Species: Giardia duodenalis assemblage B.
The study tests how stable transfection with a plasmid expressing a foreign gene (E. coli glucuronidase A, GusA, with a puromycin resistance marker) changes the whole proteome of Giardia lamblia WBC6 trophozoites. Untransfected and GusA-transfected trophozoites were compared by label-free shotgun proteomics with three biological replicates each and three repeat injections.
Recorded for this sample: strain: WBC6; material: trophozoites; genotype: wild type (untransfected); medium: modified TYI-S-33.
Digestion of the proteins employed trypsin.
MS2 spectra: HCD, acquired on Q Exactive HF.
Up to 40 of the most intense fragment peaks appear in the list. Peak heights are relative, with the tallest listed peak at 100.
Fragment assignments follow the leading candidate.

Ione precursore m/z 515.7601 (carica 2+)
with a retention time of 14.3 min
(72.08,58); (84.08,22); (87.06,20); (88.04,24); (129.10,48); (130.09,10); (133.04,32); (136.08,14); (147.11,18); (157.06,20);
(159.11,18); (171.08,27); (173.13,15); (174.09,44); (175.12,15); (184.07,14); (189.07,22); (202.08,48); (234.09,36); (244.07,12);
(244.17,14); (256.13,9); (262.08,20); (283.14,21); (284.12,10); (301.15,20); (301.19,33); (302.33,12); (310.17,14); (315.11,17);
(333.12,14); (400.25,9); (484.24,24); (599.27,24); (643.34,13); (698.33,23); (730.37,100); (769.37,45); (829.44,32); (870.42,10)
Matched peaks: 147.11 -> y1 +K | 244.17 -> y2 +P | 301.19 -> y3 +G | 400.25 -> y4 +V | 643.34 -> y6 +EN | 730.37 -> y7 +S | 829.44 -> y8 +V | 202.08 -> b2 +NS | 301.15 -> b3 +V | 129.10 -> y1-H2O | 130.09 -> y1-NH3 | 184.07 -> b2-H2O | 283.14 -> b3-H2O | 284.12 -> b3-NH3 | 87.06 -> a1 | 174.09 -> a2 | 72.08 -> immonium V | 84.08 -> immonium K-NH3
Candidates: {"NSVSENVGPK": "high, 99%"}
Modified residues: none
Elemental formula: C42H71N13O17
Calculated monoisotopic mass: 1029.5091 Da
Precursor mass error: -3.3 ppm
Explained intensity: 54%
Protein: Aldehyde-alcohol dehydrogenase (QR46_0787, A0A132NYN4)
Residues: 445-454
Taxon: Giardia duodenalis
Precursor neutral mass: 1029.506 Da
Order taken from the database: N1-S2, E5-N6
Probably mixed in: C[Carbamidomethyl]TAVDSSYK, 2+, precursor 515.73. Ions: 262.08 -> b2 | 310.17 -> y2 | 333.12 -> b3 | 484.24 -> y4 | 599.27 -> y5 | 698.33 -> y6 | 769.37 -> y7 | 870.42 -> y8